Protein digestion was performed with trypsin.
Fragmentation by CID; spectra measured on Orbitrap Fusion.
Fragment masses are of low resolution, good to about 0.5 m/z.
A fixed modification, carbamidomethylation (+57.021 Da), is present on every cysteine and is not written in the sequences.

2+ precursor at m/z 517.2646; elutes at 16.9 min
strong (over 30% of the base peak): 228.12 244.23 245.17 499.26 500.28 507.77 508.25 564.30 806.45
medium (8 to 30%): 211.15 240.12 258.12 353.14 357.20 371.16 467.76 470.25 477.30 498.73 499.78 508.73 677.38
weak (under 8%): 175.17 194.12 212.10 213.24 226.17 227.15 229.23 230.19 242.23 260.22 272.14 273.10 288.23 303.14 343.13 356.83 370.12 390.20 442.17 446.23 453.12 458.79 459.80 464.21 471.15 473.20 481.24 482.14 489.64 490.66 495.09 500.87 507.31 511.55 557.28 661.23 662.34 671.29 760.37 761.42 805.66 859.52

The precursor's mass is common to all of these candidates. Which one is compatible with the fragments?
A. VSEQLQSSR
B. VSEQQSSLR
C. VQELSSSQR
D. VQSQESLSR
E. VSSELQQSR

C, namely VQELSSSQR.

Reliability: 0.99
Fragment ions: y1 (175.17), b2-NH3 (211.15), b2 (228.12), y2 (303.14), b3 (357.20), y3 (390.20), y8^2+ (467.76), b4 (470.25), b4 isotope (471.15), y4 (477.30), precursor-H2O^2+ (507.77), b5 (557.28), y5 (564.30), y6 (677.38), y7 (806.45), b8 (859.52)